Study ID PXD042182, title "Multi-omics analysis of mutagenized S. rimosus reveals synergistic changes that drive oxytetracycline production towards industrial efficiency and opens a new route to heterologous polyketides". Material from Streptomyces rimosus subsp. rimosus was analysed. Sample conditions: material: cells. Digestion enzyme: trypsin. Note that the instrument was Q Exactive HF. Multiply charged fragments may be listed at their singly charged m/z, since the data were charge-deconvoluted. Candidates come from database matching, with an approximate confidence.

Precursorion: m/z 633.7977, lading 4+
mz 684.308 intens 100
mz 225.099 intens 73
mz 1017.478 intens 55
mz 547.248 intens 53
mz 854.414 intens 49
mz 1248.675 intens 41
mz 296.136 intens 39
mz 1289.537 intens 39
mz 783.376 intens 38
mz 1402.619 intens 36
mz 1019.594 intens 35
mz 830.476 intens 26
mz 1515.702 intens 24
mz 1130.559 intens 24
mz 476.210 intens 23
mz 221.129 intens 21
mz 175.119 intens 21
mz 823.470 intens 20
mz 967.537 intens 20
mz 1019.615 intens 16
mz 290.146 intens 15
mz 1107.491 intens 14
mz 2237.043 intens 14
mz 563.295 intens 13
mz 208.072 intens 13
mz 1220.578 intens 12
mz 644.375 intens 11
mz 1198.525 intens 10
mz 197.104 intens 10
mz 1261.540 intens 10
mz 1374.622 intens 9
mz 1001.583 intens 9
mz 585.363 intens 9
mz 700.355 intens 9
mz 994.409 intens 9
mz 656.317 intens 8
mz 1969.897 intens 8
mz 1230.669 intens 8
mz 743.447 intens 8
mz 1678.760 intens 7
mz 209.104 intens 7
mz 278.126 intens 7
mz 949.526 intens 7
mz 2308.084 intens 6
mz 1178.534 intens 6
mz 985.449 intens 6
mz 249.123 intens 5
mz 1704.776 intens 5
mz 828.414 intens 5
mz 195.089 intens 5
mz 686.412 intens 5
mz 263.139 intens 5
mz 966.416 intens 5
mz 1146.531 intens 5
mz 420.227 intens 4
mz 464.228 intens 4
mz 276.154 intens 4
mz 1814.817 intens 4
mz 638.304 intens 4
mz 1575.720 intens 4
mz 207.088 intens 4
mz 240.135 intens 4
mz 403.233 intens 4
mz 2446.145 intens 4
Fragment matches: {"175.12": "y1", "197.10": "a2", "207.09": "b2-H2O", "209.10": "int HA", "225.10": "b2", "240.14": "int APA", "278.13": "b3-H2O", "290.15": "y2", "296.14": "b3", "464.23": "b5", "476.21": "y4", "547.25": "y5", "563.30": "b6", "684.31": "y6", "700.36": "b7", "783.38": "y7", "828.41": "b8", "854.41": "y8", "985.45": "y17²⁺", "1017.48": "y9", "1130.56": "y10", "1261.54": "a12", "1289.54": "b12", "1374.62": "a13", "1402.62": "b13", "1515.70": "b14", "1575.72": "y14", "1678.76": "b15", "1704.78": "y15", "1814.82": "y16-H2O", "1969.90": "y17", "2237.04": "y20", "2308.08": "y21"}
Match: SHAPAVHQEDGC[Carbamidomethyl]LLYAVHAGEDR (0.99)
Chemical formula: C107H162N34O36S; Calculated monoisotopic mass: 2531.1612 Da; Precursor error: +0.2 ppm; Explained intensity: 67%; Backbone bonds with an ion: 17 of 22; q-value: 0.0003; Protein: Quinol monooxygenase YgiN (ygiN, A0ABY3YVE9); Position in protein: 24-46; Taxon: Streptomyces rimosus; Precursor neutral mass: 2531.162 Da; Order not shown by the fragments: S1-H2, P4-A5, D10-C12, G20-E21